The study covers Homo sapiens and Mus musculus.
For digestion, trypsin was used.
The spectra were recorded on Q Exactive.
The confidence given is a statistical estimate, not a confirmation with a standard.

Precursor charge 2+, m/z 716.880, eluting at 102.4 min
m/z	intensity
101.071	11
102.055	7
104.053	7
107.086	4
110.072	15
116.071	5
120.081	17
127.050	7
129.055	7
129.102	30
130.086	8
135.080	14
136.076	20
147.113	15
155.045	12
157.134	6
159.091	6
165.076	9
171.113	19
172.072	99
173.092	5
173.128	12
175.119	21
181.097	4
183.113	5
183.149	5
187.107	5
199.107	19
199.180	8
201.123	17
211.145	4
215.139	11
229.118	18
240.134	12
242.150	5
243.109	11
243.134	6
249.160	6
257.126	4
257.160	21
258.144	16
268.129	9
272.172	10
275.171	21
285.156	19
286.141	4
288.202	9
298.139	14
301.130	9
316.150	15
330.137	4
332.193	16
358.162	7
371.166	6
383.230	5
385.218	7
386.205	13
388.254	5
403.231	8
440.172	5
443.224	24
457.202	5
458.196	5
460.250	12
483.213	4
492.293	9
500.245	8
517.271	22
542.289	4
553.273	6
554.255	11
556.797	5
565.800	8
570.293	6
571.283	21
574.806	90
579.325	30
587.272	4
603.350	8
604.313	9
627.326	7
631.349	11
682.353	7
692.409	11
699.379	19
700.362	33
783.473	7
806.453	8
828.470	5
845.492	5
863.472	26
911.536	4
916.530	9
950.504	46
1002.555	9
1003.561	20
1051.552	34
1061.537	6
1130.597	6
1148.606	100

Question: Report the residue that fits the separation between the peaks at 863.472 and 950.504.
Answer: Subtraction gives 87.032, which matches the residue mass of serine (S) (87.032).

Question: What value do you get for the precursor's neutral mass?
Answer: The neutral mass is 1431.745 Da, from (m/z − 1.00728) × 2.

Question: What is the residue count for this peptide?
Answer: Length: 14 residues.

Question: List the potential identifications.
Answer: GNLPTSGNISGFIR (99%)

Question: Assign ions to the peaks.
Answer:
120.08 imm F
155.05 b2-NH3
171.11 int. PT-CO
172.07 b2
173.13 int. IS-CO
175.12 y1
181.10 int. PT-H2O
183.11 int. IS-H2O
183.15 int. LP-CO
199.11 int. PT
201.12 int. IS
211.15 int. LP
240.13 int. ISG-H2O
257.16 a3
258.14 int. ISG
268.13 b3-NH3
285.16 b3
286.14 int. PTS
288.20 y2
457.20 int. PTSGN
492.29 y4
517.27 y10-H2O(2+)
542.29 a6
565.80 y11-H2O(2+)
570.29 b6
574.81 y11(2+)
579.33 y5
631.35 y12(2+)
692.41 y6
806.45 y7
863.47 y8
950.50 y9
1051.55 y10
1130.60 y11-H2O
1148.61 y11

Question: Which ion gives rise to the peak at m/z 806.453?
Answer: At m/z 806.453: y7, corresponding to the last 7 residues (NISGFIR), charge 1+.

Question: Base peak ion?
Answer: Peak m/z 1148.606 -> y11: the last 11 residues (PTSGNISGFIR), charge 1+.

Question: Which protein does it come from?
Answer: Dual E2 ubiquitin-conjugating enzyme/E3 ubiquitin-protein ligase BIRC6 (BIRC6, Q9NR09, Homo sapiens), residues 3796 to 3809.

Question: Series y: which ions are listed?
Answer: y1, y2, y4, y5, y6, y7, y8, y9, y10, y11 and y12.